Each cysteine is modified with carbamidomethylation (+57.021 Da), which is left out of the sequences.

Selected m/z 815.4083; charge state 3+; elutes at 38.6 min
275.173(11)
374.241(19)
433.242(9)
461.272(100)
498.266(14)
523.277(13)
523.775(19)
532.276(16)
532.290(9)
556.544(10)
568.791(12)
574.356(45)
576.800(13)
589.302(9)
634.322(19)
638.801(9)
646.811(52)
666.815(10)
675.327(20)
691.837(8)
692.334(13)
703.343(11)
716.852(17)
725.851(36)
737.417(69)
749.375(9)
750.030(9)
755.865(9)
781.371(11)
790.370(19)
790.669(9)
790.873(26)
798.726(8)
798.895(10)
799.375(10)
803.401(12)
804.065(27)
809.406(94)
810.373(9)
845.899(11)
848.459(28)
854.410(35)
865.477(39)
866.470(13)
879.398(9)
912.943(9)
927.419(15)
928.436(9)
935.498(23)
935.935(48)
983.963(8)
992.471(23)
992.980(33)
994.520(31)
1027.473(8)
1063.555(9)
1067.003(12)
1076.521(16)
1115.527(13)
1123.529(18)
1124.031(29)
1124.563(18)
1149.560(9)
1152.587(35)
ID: VVLGDHNLSQNDGTEQYISVQK, probability 99%
Elemental formula: C104H166N30O38; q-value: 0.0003; Source protein: Chymotrypsin-like elastase family member 1 (CELA1, Q28153); Species: Bos taurus; Order not fixed by the main ion series: G4-L8
Labelled peaks: 461.27 [y(4)], 809.41 [precursor-H2O+++], 737.42 [y(6)], 646.81 [b(12)++], 935.94 [b(17)++], 574.36 [y(5)], 865.48 [y(7)], 725.85 [b(14)++], 854.41 [b(16)++], 1152.59 [y(10)], 992.98 [b(18)++ iso1], 994.52 [y(8)], 1124.03 [y(20)++ iso1], 848.46 [b(8)], 790.87 [b(15)++ iso1], 935.50 [b(9)], 992.47 [b(18)++], 675.33 [b(13)++], 523.78 [b(10)-NH3++], 634.32 [y(11)++], 374.24 [y(3)], 790.37 [b(15)++], 1123.53 [y(20)++], 716.85 [b(14)-H2O++], 532.28 [b(10)++], 1076.52 [b(20)-H2O++], 927.42 [b(17)-NH3++], 523.28 [b(10)-H2O++], 576.80 [y(10)++], 1067.00 [y(19)++], 781.37 [b(15)-H2O++], 845.90 [b(16)-NH3++], 275.17 [y(2)], 666.82 [b(13)-NH3++], 589.30 [b(11)++], 1063.56 [b(10)], 433.24 [y(7)++], 1149.56 [b(21)++], 983.96 [b(18)-NH3++], 1027.47 [b(19)-NH3++]

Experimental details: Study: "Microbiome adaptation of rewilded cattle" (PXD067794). The sample is from Bos taurus. Sample details: material: feces; setting: rewilded free-ranging herd, forest and coastal foraging; extract: microbial cell protein, in-gel tryptic digest. Digested with trypsin. Mass spectrometer used: timsTOF Pro.